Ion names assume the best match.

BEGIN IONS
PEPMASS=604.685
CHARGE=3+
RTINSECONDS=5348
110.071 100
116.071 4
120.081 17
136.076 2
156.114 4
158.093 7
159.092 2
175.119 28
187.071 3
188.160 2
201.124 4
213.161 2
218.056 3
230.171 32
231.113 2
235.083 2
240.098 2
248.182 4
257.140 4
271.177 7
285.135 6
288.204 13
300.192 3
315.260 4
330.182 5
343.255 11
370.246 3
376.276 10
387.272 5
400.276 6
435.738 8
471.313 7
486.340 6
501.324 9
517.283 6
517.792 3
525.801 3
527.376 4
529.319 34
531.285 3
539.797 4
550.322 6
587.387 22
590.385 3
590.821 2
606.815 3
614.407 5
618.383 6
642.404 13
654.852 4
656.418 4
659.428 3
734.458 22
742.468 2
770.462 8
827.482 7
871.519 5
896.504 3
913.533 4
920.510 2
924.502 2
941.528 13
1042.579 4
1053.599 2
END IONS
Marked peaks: y1 = 175.119, y2 = 288.204, y3 = 387.272, y4 = 486.340, y5 = 587.387, y6 = 734.458, y7 = 871.519, y9 = 1042.579, b1 = 343.255, b2 = 400.276, b3 = 529.319, b4 = 642.404, b5 = 770.462, b6 = 827.482, b7 = 941.528, b8++ = 539.797, y1-NH3 = 158.093, y2-NH3 = 271.177, y3-NH3 = 370.246, b7-NH3 = 924.502, b8-NH3++ = 531.285, b10-H2O++ = 654.852, a1 = 315.260, a3 = 501.324, a4 = 614.407, a5 = 742.468, a7 = 913.533, internal GE = 187.071, internal TV = 201.124, internal VL = 213.161, internal HF-CO = 257.140, internal HF = 285.135, internal TVV = 300.192, H immonium = 110.071, F immonium = 120.081, tag ion = 230.171
ID: [TMT6plex]-LGELQGNHFTVVLR 99%
Calculated monoisotopic mass: 1811.0257 Da
Matched intensity: 80%
Backbone bonds with an ion: 13 of 13
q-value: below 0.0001
Protein: Pseudouridylate synthase 7 homolog (PUS7, Q96PZ0)
Protein positions: 337-350
Taxon: Homo sapiens

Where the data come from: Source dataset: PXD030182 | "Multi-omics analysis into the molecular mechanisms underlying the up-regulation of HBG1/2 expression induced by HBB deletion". The sample under study is from Homo sapiens. FASP trypsin digestion, 6-plex TMT labelling, HPLC peptide fractionation, TiO2 phosphopeptide enrichment; nano-LC (EASY-nLC 1000) C18 gradient with formic acid/acetonitrile, Orbitrap Exploris 480, DDA top-15 HCD. The sample: strain: HUDEP2; material: cells; mixed conditions: wild type and HBB knockout. Digestion enzyme: trypsin. The data were collected using HCD fragmentation.